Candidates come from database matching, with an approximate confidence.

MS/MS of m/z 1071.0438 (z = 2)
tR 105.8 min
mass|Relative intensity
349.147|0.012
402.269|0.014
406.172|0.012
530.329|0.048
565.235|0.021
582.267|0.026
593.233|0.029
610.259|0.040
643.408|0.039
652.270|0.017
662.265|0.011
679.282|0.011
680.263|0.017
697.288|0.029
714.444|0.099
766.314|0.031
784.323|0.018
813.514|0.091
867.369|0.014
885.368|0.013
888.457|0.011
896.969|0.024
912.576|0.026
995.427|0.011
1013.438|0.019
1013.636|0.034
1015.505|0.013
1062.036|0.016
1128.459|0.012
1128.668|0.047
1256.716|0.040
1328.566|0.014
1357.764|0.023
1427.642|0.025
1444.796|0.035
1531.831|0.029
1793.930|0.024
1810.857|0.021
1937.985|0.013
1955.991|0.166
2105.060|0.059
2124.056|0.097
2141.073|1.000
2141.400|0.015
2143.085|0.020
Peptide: NAYGGFSSTQDTVVALQALAK - 0.99
PTMs: none; Calculated monoisotopic mass: 2140.0800 Da; Share of listed intensity explained: 88%; Precursor neutral mass: 2140.073 Da; Cleavage: one end was not made by the enzyme; Order not shown by the fragments: N1-A2, G5-F6, L19-K21
Peaks accounted for: 2141.073 (precursor); 1955.991 (y19); 714.444 (y7); 813.514 (y8); 530.329 (y5); 1128.668 (y11); 610.259 (b6); 1256.716 (y12); 643.408 (y6); 1444.796 (y14); 1013.636 (y10); 766.314 (b8-H2O); 1531.831 (y15); 697.288 (b7); 593.233 (b6-NH3); 582.267 (a6); 912.576 (y9); 1427.642 (b14); 896.969 (y18 2+); 1357.764 (y13); 1810.857 (b18); 1013.438 (b10); 784.323 (b8); 680.263 (b7-NH3); 1062.036 (precursor-H2O 2+); 402.269 (y4); 1328.566 (b13); 867.369 (b9-H2O); 1937.985 (y19-H2O); 885.368 (b9); 349.147 (b3); 1128.459 (b11); 406.172 (b4); 888.457 (y18-NH3 2+); 679.282 (b7-H2O); 995.427 (b10-H2O)

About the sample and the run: Sample species: Homo sapiens. Recorded for this sample: material: esophageal biopsy. Proteins were cut into peptides with trypsin. Run on timsTOF Pro 2.